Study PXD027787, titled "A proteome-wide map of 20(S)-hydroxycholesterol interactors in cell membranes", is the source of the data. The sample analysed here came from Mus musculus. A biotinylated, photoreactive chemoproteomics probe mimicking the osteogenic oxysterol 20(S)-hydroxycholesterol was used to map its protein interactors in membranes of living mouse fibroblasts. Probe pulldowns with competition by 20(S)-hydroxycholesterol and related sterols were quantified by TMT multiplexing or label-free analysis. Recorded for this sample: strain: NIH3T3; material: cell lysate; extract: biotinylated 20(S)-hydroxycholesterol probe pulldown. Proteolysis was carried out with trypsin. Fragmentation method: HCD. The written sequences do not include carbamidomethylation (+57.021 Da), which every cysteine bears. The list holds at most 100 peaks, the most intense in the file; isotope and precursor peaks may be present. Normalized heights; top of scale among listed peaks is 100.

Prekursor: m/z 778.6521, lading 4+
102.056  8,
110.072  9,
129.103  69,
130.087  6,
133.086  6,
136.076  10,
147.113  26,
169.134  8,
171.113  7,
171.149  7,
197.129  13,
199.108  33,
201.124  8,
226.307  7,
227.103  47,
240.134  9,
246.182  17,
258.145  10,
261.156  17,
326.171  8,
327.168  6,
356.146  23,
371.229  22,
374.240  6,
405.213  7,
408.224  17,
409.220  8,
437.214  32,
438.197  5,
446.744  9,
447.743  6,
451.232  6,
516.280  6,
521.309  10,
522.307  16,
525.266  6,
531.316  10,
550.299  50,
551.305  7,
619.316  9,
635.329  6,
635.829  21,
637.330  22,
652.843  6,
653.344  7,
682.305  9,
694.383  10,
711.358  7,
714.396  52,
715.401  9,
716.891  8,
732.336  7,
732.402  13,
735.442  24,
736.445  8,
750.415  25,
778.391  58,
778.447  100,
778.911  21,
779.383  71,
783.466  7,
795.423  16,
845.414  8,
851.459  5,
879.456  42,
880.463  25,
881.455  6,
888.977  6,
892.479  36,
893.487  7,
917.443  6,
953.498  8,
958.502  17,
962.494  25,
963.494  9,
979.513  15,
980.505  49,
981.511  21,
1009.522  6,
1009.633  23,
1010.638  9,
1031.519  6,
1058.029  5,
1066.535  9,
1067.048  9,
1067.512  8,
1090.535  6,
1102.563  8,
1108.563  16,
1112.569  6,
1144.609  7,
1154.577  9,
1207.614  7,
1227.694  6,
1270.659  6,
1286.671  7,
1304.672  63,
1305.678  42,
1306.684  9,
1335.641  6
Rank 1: VEAHISLETPEEGTSVKPVESPTYADVVK
P(correct): 99%
Next best: n/a
Modifications: none
Chemical formula: C137H219N33O49
Share of listed intensity explained: 59%
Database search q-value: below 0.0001
Source protein: AHNAK nucleoprotein 2 (Ahnak2, A0A7N9VR94)
Taxon: Mus musculus
Precursor neutral mass: 3110.579 Da
Peak annotations: 102.06 (immonium E), 110.07 (immonium H), 129.10 (y1-H2O), 130.09 (y1-NH3), 136.08 (immonium Y), 147.11 (y1), 169.13 (internal-PV-CO), 171.11 (internal-TP-CO), 197.13 (internal-PV), 199.11 (internal-TP), 201.12 (a2), 227.10 (internal-PE), 246.18 (y2), 326.17 (internal-PVE), 356.15 (internal-PEE), 409.22 (a4), 437.21 (b4), 446.74 (y8(2+)), 451.23 (internal-EAHI), 522.31 (a5), 531.32 (y5), 550.30 (b5), 551.31 (b5 M+1), 619.32 (b6-H2O), 637.33 (b6), 652.84 (y12(2+)), 653.34 (y12(2+) M+1), 694.38 (y6), 711.36 (y20(3+)), 716.89 (y13(2+)), 732.40 (b7-H2O), 750.42 (b7), 795.42 (y7), 851.46 (y16-H2O(2+)), 879.46 (b8), 880.46 (b8 M+1), 888.98 (y17(2+)), 892.48 (y8), 893.49 (y8 M+1), 953.50 (y18(2+)), 962.49 (b9-H2O), 963.49 (b9-H2O M+1), 979.51 (y9), 980.51 (b9), 981.51 (b9 M+1), 1058.03 (b20-H2O(2+)), 1066.54 (y20(2+)), 1090.54 (y10-H2O), 1108.56 (y10), 1207.61 (y11), 1286.67 (y12-H2O), 1304.67 (y12), 1305.68 (y12 M+1), 1306.68 (y12 M+2), 1335.64 (b12)